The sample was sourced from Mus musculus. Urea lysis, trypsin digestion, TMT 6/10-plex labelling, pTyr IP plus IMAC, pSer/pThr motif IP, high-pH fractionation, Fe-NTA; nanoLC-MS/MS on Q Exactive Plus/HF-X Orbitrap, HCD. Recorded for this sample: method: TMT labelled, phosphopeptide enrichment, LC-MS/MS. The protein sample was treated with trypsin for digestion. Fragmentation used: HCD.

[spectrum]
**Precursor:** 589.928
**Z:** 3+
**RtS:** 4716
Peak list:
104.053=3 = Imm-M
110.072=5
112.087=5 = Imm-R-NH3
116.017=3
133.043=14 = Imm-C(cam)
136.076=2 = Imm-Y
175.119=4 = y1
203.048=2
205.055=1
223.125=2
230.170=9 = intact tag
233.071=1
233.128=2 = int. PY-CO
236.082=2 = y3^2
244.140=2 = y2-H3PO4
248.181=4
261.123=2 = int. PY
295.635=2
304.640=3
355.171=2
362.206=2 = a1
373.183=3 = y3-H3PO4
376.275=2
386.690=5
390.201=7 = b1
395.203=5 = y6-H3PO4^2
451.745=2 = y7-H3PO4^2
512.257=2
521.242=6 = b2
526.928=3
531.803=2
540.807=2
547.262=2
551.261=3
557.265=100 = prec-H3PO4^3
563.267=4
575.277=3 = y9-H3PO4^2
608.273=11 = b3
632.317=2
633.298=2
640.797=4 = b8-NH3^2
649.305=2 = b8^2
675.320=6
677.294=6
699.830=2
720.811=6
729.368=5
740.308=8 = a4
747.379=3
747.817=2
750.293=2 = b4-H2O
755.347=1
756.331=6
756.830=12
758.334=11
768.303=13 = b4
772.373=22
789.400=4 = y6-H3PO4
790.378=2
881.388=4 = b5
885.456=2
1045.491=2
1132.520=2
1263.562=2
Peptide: [TMT6plex]-C[Carbamidomethyl]MSC[Carbamidomethyl]LPYRES[Phospho]R (prob. 99%)
Elemental formula: C66[13C]4H116N20[15N]O24PS3 | Calculated mass: 1766.7506 Da | Cleavages seen: 7 of 10 | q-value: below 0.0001 | Protein match: Receptor-type tyrosine-protein phosphatase zeta (Ptprz1, B9EKR1) | Protein positions: 1448-1458 | Protein's organism: Mus musculus | Observed mass: 1766.762 Da | Order taken from the database: P6-R8, E9-S10